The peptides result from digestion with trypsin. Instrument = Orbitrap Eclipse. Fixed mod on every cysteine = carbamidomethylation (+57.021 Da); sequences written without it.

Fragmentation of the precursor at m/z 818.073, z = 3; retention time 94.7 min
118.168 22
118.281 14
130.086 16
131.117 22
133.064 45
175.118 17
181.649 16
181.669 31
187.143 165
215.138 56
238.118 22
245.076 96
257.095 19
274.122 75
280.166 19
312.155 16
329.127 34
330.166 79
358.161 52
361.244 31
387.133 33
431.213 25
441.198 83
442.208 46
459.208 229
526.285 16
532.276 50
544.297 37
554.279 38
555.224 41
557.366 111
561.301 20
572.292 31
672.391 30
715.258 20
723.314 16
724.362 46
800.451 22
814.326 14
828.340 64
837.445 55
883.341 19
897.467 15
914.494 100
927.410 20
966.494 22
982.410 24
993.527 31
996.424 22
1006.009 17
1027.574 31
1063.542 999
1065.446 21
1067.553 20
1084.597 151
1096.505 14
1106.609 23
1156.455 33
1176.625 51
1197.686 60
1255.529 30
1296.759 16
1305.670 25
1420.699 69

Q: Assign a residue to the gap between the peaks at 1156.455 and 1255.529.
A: For a gap of 99.074, the match is valine (V), with residue mass 99.068.

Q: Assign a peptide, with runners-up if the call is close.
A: LCPAPCEPACVLGINQDPVTIK (99%)

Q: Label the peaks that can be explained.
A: 361.244 is y3 | 557.366 is y5 | 672.391 is y6 | 800.451 is y7 | 914.494 is y8 | 1027.574 is y9 | 1084.597 is y10 | 1197.686 is y11 | 1296.759 is y12 | 1006.009 is y18++ | 274.122 is b2 | 442.208 is b4 | 828.340 is b7 | 996.424 is b9 | 1156.455 is b10 | 1255.529 is b11 | 130.086 is y1-NH3 | 897.467 is y8-NH3 | 312.155 is internal-DPV | 329.127 is internal-CPA | 387.133 is internal-PCE | 555.224 is internal-PAPCE | 715.258 is internal-PCEPAC
Apparently also in the isolation window: TIDEIPELYESAVR [z=2] - 175.118 is y1 | 215.138 is b2 | 330.166 is b3 | 459.208 is b4 | 561.301 is y5 | 572.292 is b5 | 724.362 is y6 | 837.445 is y7 | 966.494 is y8 | 1063.542 is y9 | 1176.625 is y10 | 1305.670 is y11 | 1420.699 is y12